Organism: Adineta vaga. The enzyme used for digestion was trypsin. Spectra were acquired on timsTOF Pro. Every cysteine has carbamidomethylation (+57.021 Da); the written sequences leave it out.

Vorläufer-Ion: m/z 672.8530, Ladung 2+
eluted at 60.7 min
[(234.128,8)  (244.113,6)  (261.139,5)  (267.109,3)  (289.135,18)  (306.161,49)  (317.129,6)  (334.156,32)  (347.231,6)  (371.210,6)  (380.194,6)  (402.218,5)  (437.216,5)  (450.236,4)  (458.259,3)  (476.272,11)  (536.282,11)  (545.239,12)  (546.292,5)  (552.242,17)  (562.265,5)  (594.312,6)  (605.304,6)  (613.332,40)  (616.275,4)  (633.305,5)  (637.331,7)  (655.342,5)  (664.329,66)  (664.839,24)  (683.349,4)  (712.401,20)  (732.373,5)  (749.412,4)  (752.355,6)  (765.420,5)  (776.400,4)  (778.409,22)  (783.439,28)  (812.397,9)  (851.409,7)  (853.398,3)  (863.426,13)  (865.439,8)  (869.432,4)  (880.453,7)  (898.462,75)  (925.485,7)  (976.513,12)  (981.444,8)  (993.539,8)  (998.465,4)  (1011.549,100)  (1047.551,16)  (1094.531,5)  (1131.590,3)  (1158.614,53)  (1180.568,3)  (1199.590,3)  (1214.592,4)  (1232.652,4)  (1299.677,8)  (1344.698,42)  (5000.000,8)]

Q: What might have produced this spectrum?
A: WFIDAVHEISK
Conf.: 0.99
Close rivals: -

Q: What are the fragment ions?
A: 347.23 [y3], 476.27 [y4], 613.33 [y5], 712.40 [y6], 783.44 [y7], 898.46 [y8], 1011.55 [y9], 1158.61 [y10], 334.16 [b2], 562.27 [b4], 633.31 [b5], 732.37 [b6], 869.43 [b7], 458.26 [y4-H2O], 765.42 [y7-H2O], 880.45 [y8-H2O], 993.54 [y9-H2O], 306.16 [a2], 1344.70 [precursor], 267.11 [internal HE], 380.19 [internal HEI], 437.22 [internal AVHE]

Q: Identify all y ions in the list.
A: y3, y4, y5, y6, y7, y8, y9 and y10.

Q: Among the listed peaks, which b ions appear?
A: b2, b4, b5, b6 and b7.

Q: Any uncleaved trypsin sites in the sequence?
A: It has none.